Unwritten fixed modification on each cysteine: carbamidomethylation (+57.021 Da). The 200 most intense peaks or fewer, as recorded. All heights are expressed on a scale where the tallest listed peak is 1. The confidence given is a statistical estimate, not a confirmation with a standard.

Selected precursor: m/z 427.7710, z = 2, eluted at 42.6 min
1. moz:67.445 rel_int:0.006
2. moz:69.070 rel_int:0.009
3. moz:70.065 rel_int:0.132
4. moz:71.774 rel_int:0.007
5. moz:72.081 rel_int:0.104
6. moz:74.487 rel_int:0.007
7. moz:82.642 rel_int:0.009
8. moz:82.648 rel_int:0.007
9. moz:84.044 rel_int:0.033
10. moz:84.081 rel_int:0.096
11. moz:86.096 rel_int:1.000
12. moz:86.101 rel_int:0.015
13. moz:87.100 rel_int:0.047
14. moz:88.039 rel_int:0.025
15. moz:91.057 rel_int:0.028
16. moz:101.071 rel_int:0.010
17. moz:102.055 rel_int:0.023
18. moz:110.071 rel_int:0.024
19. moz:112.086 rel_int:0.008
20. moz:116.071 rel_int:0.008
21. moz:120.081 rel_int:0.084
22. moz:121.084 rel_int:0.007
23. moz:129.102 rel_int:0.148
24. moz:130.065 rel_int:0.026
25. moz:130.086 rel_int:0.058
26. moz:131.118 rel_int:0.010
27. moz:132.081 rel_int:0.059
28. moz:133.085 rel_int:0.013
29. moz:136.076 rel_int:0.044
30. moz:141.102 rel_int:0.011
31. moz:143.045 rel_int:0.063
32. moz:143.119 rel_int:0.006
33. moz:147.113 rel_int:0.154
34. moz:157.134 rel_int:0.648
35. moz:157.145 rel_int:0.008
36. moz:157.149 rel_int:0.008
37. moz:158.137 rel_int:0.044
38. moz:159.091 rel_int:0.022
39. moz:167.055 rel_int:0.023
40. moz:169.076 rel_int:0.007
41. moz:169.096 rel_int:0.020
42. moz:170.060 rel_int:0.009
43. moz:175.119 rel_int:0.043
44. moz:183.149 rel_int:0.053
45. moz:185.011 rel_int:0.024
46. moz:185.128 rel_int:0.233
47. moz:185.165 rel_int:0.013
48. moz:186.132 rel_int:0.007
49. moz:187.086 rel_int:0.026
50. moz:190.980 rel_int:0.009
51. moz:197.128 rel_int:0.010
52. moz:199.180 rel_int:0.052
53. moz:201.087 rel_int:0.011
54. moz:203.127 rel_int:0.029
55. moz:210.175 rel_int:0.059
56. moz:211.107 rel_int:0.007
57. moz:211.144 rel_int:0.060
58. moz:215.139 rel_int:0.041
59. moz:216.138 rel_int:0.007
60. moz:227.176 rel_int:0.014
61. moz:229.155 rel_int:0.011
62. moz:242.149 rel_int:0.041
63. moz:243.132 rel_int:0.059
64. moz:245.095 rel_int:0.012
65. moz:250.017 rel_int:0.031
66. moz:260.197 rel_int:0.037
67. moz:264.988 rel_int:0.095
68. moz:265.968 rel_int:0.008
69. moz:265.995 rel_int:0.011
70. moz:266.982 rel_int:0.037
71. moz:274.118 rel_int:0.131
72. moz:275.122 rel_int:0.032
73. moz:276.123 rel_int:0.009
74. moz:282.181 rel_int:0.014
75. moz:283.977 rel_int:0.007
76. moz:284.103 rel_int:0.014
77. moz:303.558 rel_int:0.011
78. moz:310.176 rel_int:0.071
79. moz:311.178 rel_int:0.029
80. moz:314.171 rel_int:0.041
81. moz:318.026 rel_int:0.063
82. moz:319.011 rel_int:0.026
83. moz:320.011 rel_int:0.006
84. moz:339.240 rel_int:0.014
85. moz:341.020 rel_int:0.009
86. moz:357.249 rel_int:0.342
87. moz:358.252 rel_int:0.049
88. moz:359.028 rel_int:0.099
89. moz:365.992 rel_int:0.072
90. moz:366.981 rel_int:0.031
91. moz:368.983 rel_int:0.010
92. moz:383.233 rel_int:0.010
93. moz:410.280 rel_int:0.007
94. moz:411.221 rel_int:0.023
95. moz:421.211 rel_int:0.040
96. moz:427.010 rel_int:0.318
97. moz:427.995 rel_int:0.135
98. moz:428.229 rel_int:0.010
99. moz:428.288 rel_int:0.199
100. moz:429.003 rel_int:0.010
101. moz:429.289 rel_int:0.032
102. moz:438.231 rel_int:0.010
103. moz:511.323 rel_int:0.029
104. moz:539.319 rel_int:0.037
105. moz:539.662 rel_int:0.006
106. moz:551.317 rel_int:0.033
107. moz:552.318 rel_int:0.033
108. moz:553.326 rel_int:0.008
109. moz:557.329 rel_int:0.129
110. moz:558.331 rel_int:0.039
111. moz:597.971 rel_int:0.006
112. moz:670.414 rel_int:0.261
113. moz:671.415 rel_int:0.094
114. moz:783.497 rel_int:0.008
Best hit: ALLEAPLK
Probability correct: 0.98
Modified residues: none; Theoretical neutral mass: 853.5273 Da; Error: +0.2 ppm; Source protein: Latent-transforming growth factor beta-binding protein 2 (LTBP2, Q14767); Position in protein: 447-454; Organism: Homo sapiens; Precursor neutral mass: 853.527 Da
Marked peaks:
ion	m/z
imm. P	70.065
imm. E-H2O	84.044
imm. K-NH3	84.081
imm. L/I	86.096
imm. L/I M+1	87.100
imm. E	102.055
y1-H2O	129.102
y1-NH3	130.086
internal AP-CO	141.102
y1	147.113
a2	157.134
a2 M+1	158.137
internal AP	169.096
internal PL-CO	183.149
b2	185.128
b2 M+1	186.132
internal LL-CO	199.180
internal EA	201.087
internal PL	211.144
internal LE-CO	215.139
internal LL	227.176
internal LE	243.132
y2	260.197
internal APL	282.181
internal LEA	314.171
y3-H2O	339.240
y3	357.249
y3 M+1	358.252
internal LEAP	411.221
y5-H2O	539.319
y5	557.329
y5 M+1	558.331
y6	670.414
y6 M+1	671.415
y7	783.497

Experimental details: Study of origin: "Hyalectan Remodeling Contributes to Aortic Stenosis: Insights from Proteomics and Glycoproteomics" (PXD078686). Sample: Homo sapiens. The sample: material: aortic valve leaflet; extract: 4 M guanidine hydrochloride extract (core matrisome), deglycosylated. Peptides were generated by digestion with trypsin. For these measurements the instrument was Q Exactive HF and fragmentation was done by HCD.